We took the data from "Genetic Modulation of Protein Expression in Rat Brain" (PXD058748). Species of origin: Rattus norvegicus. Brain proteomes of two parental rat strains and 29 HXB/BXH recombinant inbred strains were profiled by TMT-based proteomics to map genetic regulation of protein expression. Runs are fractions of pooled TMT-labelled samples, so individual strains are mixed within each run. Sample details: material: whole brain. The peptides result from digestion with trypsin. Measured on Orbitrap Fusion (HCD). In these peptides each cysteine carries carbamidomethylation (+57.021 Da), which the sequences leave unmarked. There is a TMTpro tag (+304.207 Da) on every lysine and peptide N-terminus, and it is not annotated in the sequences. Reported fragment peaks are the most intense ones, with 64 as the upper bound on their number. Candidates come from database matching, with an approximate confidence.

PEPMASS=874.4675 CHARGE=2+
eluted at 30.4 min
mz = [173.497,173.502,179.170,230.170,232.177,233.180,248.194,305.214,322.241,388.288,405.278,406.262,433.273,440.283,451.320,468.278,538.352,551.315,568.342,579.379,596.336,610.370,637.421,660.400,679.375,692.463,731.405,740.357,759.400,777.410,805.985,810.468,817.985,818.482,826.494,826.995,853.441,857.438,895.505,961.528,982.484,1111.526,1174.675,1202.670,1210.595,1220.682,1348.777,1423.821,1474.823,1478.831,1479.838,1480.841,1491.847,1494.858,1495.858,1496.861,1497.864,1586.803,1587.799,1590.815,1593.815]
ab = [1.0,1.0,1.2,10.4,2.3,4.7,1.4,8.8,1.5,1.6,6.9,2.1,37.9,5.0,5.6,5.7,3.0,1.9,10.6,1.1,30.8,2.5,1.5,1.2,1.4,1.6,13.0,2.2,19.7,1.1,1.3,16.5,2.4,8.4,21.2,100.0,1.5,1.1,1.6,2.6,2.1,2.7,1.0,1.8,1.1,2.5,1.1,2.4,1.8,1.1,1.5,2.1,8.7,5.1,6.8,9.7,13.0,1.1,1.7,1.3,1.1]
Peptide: TSSCIEEVSK, probability 90%
Mods: only the fixed ones | Bonds covered: 7 of 9 | From protein: Deoxynucleoside triphosphate triphosphohydrolase SAMHD1 (Samhd1, D3Z898) | Position in protein: 604-613
Marked peaks: 305.214 whole tag, 451.320 y1, 538.352 y2, 1111.526 b7, 740.357 b4, 406.262 b1, 982.484 b6, 895.505 y5, 637.421 y3, 853.441 b5, 1210.595 b8